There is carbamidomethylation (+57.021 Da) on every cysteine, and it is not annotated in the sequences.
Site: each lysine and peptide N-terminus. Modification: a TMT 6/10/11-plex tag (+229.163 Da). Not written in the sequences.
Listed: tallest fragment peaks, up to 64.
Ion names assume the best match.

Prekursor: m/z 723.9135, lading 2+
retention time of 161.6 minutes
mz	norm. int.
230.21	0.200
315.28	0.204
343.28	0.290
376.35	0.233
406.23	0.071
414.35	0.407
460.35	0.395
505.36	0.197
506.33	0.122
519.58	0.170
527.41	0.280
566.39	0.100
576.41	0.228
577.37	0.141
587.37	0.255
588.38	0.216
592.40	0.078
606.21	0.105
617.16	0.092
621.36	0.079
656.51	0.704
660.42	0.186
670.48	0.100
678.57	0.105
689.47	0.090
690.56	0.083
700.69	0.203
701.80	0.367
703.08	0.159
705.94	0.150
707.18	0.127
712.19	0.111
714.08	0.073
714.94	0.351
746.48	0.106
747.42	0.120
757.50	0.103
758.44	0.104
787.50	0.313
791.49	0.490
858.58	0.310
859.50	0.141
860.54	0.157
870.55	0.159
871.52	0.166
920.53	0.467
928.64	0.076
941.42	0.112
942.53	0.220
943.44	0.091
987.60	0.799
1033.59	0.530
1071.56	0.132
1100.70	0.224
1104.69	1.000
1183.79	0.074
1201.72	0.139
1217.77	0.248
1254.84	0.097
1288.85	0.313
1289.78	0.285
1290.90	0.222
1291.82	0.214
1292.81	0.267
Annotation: 460.35 -> y4, 660.42 -> y6 +AE, 791.49 -> y7 +M, 920.53 -> y8 +E, 1033.59 -> y9 +L, 1104.69 -> y10 +A, 343.28 -> b1 +L, 414.35 -> b2 +A, 527.41 -> b3 +L, 656.51 -> b4 +E, 787.50 -> b5 +M, 858.58 -> b6 +A, 987.60 -> b7 +E, 1100.70 -> b8 +L, 1201.72 -> b9 +T, 1183.79 -> b9-H2O, 1254.84 -> b10-H2O, 315.28 -> a1, 714.94 -> parent-H2O^2+, 859.50 -> b6 M+1
Proposed sequence: LALEMAELTAR
Estimated probability: 99%
Chemical formula: C60[13C]4H112N15[15N]O19S
Monoisotopic mass: 1445.8115 Da
Mass error: +0.7 ppm
Bonds covered: 9 of 10
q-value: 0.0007
From protein: Moesin (MSN, P26038)
Location: 417-427
Organism: Homo sapiens
Measured neutral mass: 1445.812 Da
Specificity: one end was not made by the enzyme
Order not shown by the fragments: A10-R11

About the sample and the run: Species sampled: Homo sapiens. Sample conditions: run type: fraction series; strain: Jurkat; material: cells; health: T-cell acute lymphoblastic leukemia cell line; time: 4 hours; tmt channels: vehicle (DMSO) x3, ALV1 1 µM, ALV2 1 µM; fraction: 17. Digested with trypsin. Spectra were acquired by CID fragmentation; the instrument was Orbitrap Fusion Lumos. Low-resolution MS/MS; allow 0.5 m/z on fragment masses.